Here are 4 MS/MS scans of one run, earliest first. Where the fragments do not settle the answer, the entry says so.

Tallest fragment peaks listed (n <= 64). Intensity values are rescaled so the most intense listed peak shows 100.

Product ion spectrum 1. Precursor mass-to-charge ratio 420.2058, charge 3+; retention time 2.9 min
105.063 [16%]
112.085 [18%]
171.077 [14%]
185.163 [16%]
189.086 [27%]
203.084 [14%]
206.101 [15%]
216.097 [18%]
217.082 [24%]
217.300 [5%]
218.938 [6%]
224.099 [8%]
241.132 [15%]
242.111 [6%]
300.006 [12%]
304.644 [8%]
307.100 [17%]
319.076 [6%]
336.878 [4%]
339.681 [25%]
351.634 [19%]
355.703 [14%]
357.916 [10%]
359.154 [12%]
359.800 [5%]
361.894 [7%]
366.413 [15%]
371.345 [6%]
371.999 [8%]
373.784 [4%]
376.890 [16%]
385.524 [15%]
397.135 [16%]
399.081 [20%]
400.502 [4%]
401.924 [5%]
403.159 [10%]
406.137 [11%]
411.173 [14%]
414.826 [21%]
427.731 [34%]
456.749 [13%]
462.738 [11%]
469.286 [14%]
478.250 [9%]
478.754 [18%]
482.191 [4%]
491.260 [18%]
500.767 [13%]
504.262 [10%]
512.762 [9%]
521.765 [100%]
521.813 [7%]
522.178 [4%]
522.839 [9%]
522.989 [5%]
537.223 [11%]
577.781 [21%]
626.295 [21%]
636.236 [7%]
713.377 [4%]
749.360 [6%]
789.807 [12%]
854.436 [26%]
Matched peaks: none
Possible sequences: not identified

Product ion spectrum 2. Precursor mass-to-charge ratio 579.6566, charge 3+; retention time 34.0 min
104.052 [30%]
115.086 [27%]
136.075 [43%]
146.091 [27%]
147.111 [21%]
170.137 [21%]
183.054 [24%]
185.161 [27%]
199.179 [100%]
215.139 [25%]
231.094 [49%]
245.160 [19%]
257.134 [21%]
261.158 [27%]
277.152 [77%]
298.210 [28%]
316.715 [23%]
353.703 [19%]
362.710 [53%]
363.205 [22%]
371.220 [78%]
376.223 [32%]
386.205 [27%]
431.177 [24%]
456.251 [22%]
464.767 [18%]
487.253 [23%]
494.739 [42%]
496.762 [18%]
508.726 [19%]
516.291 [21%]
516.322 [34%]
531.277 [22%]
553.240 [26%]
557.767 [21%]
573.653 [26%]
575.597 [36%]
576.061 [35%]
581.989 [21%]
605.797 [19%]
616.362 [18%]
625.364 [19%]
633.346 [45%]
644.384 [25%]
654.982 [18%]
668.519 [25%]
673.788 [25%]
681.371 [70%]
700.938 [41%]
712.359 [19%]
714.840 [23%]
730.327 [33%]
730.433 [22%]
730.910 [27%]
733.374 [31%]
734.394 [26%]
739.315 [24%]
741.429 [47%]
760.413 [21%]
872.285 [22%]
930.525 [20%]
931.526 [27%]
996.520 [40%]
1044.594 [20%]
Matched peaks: 516.32 -> y4 | 644.38 -> y5 | 741.43 -> y6 | 371.22 -> y6^2 | 681.37 -> y11^2 | 730.91 -> y12^2 | 277.15 -> b2 | 376.22 -> b3 | 996.52 -> b8 | 386.21 -> y3-NH3 | 362.71 -> y6-NH3^2 | 573.65 -> parent-H2O^3 | 136.08 -> imm Y
Possible sequences: {"LYVPHSLWPQIK[+43.0058]GR": "40%"}

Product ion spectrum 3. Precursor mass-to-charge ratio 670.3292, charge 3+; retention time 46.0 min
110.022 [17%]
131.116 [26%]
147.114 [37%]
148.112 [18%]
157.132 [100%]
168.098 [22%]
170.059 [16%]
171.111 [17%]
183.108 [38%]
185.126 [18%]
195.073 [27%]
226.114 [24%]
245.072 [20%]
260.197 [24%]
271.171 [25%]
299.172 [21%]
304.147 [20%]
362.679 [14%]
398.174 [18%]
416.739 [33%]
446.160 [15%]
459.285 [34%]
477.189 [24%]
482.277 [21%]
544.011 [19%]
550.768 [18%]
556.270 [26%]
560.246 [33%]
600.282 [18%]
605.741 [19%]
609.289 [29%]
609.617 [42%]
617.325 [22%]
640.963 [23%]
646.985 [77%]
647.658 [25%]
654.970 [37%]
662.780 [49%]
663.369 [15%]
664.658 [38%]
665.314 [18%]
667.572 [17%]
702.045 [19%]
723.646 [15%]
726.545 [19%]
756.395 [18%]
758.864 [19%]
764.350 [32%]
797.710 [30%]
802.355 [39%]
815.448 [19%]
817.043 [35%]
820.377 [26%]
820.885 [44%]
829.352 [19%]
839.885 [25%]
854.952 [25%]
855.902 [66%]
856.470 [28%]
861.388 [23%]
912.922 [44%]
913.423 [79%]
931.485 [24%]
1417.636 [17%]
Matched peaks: 147.11 -> y1 | 260.20 -> y2 | 459.29 -> y4 | 815.45 -> y7 | 820.38 -> y14^2 | 855.90 -> y15^2 | 912.92 -> y16^2 | 185.13 -> b2 | 299.17 -> b3 | 157.13 -> a2 | 271.17 -> a3 | 664.66 -> parent-NH3^3 | 820.89 -> y14^2 iso1 | 913.42 -> y16^2 iso1
Possible sequences: {"ALNALC[+57.0215]DGLIDELNQALK with a potassium ion in place of a proton (+37.956 Da); the site is not settled": "25%"}

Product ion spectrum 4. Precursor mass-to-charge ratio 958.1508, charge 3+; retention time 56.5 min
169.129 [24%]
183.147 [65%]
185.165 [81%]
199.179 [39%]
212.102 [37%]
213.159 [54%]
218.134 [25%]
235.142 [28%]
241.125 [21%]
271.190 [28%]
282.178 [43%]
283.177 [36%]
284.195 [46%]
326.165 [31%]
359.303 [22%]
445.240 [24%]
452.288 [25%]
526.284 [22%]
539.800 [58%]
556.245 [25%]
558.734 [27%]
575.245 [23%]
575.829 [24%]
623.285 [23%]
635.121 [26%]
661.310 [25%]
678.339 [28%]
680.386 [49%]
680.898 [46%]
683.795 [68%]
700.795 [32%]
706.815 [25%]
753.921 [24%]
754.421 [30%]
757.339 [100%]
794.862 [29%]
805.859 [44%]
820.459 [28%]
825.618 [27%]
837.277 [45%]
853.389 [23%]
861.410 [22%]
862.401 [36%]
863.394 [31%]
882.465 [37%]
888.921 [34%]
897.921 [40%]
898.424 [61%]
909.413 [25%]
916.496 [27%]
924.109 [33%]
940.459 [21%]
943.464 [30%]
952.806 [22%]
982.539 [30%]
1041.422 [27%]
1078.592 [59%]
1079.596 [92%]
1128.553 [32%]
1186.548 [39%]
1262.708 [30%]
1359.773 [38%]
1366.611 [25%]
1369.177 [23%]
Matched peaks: none
Possible sequences: no confident match

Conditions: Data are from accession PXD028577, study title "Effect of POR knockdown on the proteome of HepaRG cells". The sample comes from Homo sapiens. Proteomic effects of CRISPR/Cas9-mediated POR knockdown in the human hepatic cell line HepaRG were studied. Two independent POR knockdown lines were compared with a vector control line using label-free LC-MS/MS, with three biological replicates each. Sample conditions: strain: HepaRG; material: differentiated HepaRG cells; genotype: vector control. Protease: trypsin. Source instrument: 6550 iFunnel Q-TOF LC/MS.